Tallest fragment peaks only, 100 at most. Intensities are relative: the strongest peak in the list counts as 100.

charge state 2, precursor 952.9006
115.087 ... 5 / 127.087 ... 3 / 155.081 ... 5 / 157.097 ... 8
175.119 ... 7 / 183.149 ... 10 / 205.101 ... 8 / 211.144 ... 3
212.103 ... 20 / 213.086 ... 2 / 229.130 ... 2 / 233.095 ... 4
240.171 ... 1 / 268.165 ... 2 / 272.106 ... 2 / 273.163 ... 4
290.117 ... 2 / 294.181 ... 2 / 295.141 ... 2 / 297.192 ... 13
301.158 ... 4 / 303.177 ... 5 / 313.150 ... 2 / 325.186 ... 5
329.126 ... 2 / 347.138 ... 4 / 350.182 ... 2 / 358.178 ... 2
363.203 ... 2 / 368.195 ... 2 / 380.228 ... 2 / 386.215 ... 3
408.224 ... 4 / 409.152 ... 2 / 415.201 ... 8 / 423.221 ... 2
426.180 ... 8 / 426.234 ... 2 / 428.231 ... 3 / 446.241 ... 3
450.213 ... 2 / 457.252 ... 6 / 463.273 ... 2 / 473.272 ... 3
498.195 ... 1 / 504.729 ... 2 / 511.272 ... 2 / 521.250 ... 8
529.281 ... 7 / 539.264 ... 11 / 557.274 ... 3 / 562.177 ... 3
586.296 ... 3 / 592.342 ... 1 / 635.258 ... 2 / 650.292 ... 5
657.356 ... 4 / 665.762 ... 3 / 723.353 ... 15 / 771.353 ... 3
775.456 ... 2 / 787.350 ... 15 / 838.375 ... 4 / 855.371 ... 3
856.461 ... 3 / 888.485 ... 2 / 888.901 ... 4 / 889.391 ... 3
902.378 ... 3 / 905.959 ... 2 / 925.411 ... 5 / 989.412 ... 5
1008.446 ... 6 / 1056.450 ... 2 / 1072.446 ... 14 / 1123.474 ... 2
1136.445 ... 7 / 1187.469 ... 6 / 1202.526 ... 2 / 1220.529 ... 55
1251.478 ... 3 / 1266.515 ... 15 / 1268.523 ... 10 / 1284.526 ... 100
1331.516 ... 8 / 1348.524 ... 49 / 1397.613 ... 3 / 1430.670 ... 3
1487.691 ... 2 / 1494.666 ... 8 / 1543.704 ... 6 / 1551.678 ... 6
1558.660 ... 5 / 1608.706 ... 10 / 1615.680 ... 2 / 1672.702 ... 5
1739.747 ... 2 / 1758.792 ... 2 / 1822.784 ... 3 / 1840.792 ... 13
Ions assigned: [(175.12, "y1+"), (303.18, "y2+"), (450.21, "y3+"), (521.25, "y4+"), (650.29, "y5+"), (787.35, "y6+"), (902.38, "y7+"), (989.41, "y8+"), (1136.45, "y9+"), (1251.48, "y10+"), (1348.52, "y11+"), (1558.66, "y13+"), (1615.68, "y14+"), (1672.70, "y15+"), (233.10, "b2+"), (290.12, "b3+"), (347.14, "b4+"), (557.27, "b6+"), (386.22, "y3-CH4SO+"), (457.25, "y4-CH4SO+"), (586.30, "y5-CH4SO+"), (723.35, "y6-CH4SO+"), (838.38, "y7-CH4SO+"), (925.41, "y8-CH4SO+"), (1072.45, "y9-CH4SO+"), (1187.47, "y10-CH4SO+"), (1284.53, "y11-CH4SO+"), (665.76, "y11-H2O++"), (1397.61, "y12-CH4SO+"), (1494.67, "y13-CH4SO+"), (1551.68, "y14-CH4SO+"), (1608.71, "y15-CH4SO+"), (1739.75, "y16-CH4SO+"), (272.11, "b3-H2O+"), (329.13, "b4-H2O+"), (426.18, "b5-H2O+"), (539.26, "b6-H2O+"), (205.10, "a2+"), (529.28, "a6+"), (212.10, "internal GGP"), (268.17, "internal GPL"), (325.19, "internal GGPL"), (423.22, "internal PLPD"), (562.18, "internal PDM(ox)SD")]
Proposed peptides:
  TMGGPLPDM(ox)SDHEAM(ox)QR - high
Calculated mass: 1903.7863 Da
Matched intensity: 60%
Cleavages seen: 14 of 16
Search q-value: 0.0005
Protein match: Mitochondrial import receptor subunit TOM20 homolog (LOC118276916, A0A2H1WSJ2)
Measured neutral mass: 1903.787 Da

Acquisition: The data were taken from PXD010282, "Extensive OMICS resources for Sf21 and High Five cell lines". Organisms in this study: Spodoptera frugiperda and Trichoplusia ni. The peptides result from digestion with trypsin. Fragment peaks have been charge-reduced to 1+ wherever their charge could be determined.